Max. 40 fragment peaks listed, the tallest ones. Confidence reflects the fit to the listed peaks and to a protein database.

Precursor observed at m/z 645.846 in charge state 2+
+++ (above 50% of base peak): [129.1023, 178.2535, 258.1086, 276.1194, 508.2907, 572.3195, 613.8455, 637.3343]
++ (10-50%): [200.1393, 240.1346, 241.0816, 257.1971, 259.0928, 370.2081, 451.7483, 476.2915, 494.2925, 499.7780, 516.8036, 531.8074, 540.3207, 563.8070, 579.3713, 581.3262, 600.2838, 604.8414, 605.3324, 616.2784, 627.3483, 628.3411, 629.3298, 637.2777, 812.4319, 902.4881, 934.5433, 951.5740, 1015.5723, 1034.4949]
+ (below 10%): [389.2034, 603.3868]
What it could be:
1. KKKM(+15.99)QQNIQE (90%)
Modified residues: oxidation on M4 | Chemical formula: C53H95N17O18S | Theoretical neutral mass: 1289.6762 Da | Bonds covered: 4 of 9 | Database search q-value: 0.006 | Protein's organism: Homo sapiens | Stretches of unproven order: K3-N7
Fragment annotation:
* 257.1971 = b2
* 258.1086 = y2-H2O
* 259.0928 = y2-NH3
* 276.1194 = y2
* 389.2034 = y3
* 451.7483 = b7++
* 499.7780 = b8-NH3++
* 508.2907 = b8++
* 563.8070 = b9-NH3++
* 572.3195 = b9++
* 613.8455 = p-CH4SO++
* 637.3343 = p-NH3++
* 902.4881 = b7
* 951.5740 = b8-CH4SO
* 1015.5723 = b8
* 1034.4949 = y8

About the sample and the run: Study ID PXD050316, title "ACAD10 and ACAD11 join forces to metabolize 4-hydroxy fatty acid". The sample originates from Homo sapiens. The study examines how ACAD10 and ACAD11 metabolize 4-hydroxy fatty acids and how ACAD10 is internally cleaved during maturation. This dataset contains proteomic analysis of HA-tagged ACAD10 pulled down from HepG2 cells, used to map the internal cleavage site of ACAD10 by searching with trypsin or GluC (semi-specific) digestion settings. Recorded for this sample: material: cell lysate affinity pull-down; extract: anti-HA pull-down. Enzyme: Glu-C. Instrument: Orbitrap Fusion Lumos, HCD.